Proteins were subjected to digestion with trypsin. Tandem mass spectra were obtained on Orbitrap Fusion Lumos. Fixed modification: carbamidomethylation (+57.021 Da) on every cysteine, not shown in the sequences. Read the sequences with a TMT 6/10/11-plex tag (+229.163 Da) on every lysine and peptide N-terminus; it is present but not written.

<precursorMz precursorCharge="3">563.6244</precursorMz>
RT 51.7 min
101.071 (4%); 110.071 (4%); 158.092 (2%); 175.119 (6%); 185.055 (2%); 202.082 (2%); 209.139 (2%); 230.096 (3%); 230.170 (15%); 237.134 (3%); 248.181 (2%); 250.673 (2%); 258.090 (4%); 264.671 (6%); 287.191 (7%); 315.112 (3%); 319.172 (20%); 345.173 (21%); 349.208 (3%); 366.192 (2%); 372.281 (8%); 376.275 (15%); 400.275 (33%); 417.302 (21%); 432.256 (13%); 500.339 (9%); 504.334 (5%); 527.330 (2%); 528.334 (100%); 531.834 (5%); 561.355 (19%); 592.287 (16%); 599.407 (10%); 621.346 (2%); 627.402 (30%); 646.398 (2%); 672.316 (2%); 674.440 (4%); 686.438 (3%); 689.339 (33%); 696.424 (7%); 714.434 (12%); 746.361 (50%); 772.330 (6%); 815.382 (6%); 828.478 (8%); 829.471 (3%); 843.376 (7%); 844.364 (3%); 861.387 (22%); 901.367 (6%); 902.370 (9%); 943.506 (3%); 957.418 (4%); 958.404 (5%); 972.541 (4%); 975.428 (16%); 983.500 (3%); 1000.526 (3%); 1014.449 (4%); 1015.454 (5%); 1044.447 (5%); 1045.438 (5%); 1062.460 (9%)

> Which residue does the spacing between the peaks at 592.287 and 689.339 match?
The gap equals 97.052 and corresponds to proline (P), which has a residue mass of 97.053.

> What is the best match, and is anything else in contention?
GLQVSNN(deam)GPCLGSR
Estimated probability: 99%
Alternatives: none found

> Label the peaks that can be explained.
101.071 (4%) imm. Q; 110.071 (4%) ?; 158.092 (2%) y1-17; 175.119 (6%) y1; 185.055 (2%) ?; 202.082 (2%) int. SN; 209.139 (2%) ?; 230.096 (3%) int. PC-28; 230.170 (15%) tag ion; 237.134 (3%) ?; 248.181 (2%) ?; 250.673 (2%) ?; 258.090 (4%) int. PC; 264.671 (6%) ?; 287.191 (7%) b1; 315.112 (3%) int. GPC; 319.172 (20%) y3; 345.173 (21%) y6^2; 349.208 (3%) ?; 366.192 (2%) ?; 372.281 (8%) a2; 376.275 (15%) ?; 400.275 (33%) b2; 417.302 (21%) ?; 432.256 (13%) y4; 500.339 (9%) a3; 504.334 (5%) ?; 527.330 (2%) ?; 528.334 (100%) b3; 531.834 (5%) ?; 561.355 (19%) ?; 592.287 (16%) y5; 599.407 (10%) a4; 621.346 (2%) ?; 627.402 (30%) b4; 646.398 (2%) ?; 672.316 (2%) y6-17; 674.440 (4%) ?; 686.438 (3%) a5; 689.339 (33%) y6; 696.424 (7%) b5-18; 714.434 (12%) b5; 746.361 (50%) y7; 772.330 (6%) ?; 815.382 (6%) ?; 828.478 (8%) b6; 829.471 (3%) ?; 843.376 (7%) y8-18; 844.364 (3%) y8-17; 861.387 (22%) y8; 901.367 (6%) ?; 902.370 (9%) ?; 943.506 (3%) b7; 957.418 (4%) y9-18; 958.404 (5%) y9-17; 972.541 (4%) ?; 975.428 (16%) y9; 983.500 (3%) b8-17; 1000.526 (3%) b8; 1014.449 (4%) ?; 1015.454 (5%) ?; 1044.447 (5%) y10-18; 1045.438 (5%) y10-17; 1062.460 (9%) y10

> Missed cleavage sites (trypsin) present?
No.

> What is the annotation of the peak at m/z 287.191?
m/z 287.191: b1, the first residue (G), charge 1+.